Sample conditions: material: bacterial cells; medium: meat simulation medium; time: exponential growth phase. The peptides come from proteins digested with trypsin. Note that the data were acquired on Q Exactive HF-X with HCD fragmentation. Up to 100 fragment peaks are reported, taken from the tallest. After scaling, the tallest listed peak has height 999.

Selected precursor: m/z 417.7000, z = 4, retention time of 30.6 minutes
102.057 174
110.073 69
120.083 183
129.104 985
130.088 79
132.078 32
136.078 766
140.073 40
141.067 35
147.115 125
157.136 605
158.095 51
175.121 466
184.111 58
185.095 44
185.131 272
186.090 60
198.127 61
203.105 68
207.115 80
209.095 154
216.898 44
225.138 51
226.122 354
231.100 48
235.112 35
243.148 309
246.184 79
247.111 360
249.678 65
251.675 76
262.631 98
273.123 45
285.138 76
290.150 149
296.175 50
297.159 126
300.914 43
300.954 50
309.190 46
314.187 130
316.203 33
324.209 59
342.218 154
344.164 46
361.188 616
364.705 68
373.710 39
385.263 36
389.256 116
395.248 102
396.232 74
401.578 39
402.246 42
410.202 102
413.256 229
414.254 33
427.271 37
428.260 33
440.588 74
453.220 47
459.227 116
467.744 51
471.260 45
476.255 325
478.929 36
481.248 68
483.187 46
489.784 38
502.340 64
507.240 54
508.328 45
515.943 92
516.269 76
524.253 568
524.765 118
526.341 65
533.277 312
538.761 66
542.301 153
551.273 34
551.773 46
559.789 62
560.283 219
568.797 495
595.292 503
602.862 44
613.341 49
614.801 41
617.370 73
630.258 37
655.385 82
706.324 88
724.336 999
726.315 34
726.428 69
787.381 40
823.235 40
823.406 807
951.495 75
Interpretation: EYFHETDEDINKK - very likely
Theoretical neutral mass: 1666.7475 Da; Share of listed intensity explained: 21%; Bonds covered: 7 of 12; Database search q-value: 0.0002
Labelled peaks: [(102.057, "a1"), (110.073, "immonium H"), (120.083, "immonium F"), (129.104, "y1-H2O"), (130.088, "y1-NH3"), (136.078, "immonium Y"), (147.115, "y1"), (251.675, "y4^2+"), (309.190, "y5^2+"), (364.705, "y6-H2O^2+"), (373.710, "y6^2+"), (389.256, "y3"), (410.202, "y10^3+"), (459.227, "y11^3+"), (502.340, "y4"), (614.801, "y10^2+"), (617.370, "y5")]
Apparently also in the isolation window: LANKVEAYADR [z=3] - y1 175.121, b2 185.131, y2 290.150, y3 361.188, b4 427.271, y4 524.253, b5 526.341, y5 595.292, b6 655.385, y6 724.336, b7 726.428, y7 823.406, y8 951.495